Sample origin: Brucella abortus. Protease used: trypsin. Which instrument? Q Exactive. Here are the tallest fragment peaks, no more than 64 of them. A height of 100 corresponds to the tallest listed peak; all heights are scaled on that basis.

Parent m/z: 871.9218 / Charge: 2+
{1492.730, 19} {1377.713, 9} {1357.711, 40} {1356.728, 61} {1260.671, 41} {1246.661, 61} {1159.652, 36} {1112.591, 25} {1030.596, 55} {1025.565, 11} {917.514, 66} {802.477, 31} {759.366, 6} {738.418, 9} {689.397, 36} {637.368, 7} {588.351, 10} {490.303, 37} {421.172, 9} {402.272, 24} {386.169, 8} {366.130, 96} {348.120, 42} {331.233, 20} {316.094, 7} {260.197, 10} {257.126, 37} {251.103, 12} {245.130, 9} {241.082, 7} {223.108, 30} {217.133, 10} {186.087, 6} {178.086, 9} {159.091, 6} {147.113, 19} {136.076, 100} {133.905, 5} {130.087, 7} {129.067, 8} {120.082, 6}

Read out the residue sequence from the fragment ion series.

In neutral form, the 2+ precursor at m/z 871.9218 has a mass of 1741.829 Da.

y fragments, read from the C-terminus, starting with one water and one proton (19.018):
y1 147.113: +128.095 = K
y2 260.197: +113.084 = L/I
y3 331.233: +71.036 = A
y4 402.272: +71.039 = A
y5 588.351: +186.079 = W
y6 689.397: +101.046 = T
y7 802.477: +113.080 = L/I
y8 917.514: +115.037 = D
y9 1030.596: +113.082 = L/I
y10 1159.652: +129.056 = E
y12 1377.713: +218.061 = a gap that may be A + M(+15.99), or M + S (this step gives no order)
y13 1492.730: +115.017 = D
From the last y ion to the whole peptide (MH+): 250.11 = a gap that may be S + Y (this step gives no order)

b ions: N-terminus first, starting mass one proton (1.007):
b2 251.103: +250.096 = a gap that may be S + Y (this step gives no order)
b3 366.130: +115.027 = D

What the steps support is [250.096 Da]D[218.061 Da]ELDLTWAALK; they leave the rest open. Any L could be I.

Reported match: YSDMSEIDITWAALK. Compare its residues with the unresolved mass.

- YS: calculated 250.095, observed 250.096
- MS: calculated 218.073, observed 218.061
Total: 1741.823 Da calculated, 1741.829 Da from the precursor.

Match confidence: very high, 99%
Peaks accounted for:
136.076  imm Y
366.130  b3
917.514  y8
1246.661  y11
1030.596  y9
348.120  b3-H2O
689.397  y6
1159.652  y10
802.477  y7
223.108  a2
402.272  y4
331.233  y3
1492.730  y13
147.113  y1
251.103  b2
260.197  y2
588.351  y5
1377.713  y12
130.087  y1-NH3
159.091  imm W